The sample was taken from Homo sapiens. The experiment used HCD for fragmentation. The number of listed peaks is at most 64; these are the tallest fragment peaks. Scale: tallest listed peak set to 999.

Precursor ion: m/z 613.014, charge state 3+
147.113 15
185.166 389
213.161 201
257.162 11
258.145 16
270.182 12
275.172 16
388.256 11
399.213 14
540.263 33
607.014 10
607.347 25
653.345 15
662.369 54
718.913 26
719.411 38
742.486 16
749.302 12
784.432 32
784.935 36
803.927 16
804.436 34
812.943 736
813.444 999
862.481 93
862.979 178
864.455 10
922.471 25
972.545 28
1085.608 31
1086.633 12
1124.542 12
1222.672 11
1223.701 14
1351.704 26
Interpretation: LVGMLTHLDDLQLIQK (secure, 99%)
Calculated mass: 1836.0179 Da; Explained intensity: 93%; From protein: B box and SPRY domain-containing protein (BSPRY, Q5W0U4); Protein positions: 164-179; Neutral mass: 1836.020 Da; Order not fixed by the main ion series: H7-L8, L11-L13
What each peak is: 147.113 [y1]; 185.166 [a2]; 213.161 [b2]; 257.162 [y2-H2O]; 258.145 [y2-NH3]; 270.182 [b3]; 275.172 [y2]; 388.256 [y3]; 607.014 [prec-H2O 3+]; 607.347 [prec-NH3 3+]; 662.369 [y11 2+]; 718.913 [y12 2+]; 719.411 [y12 2+ iso1]; 742.486 [y6]; 784.432 [y13 2+]; 784.935 [y13 2+ iso1]; 804.436 [y14-NH3 2+]; 812.943 [y14 2+]; 813.444 [y14 2+ iso1]; 862.481 [y15 2+]; 862.979 [y15 2+ iso1]; 972.545 [y8]; 1222.672 [y10]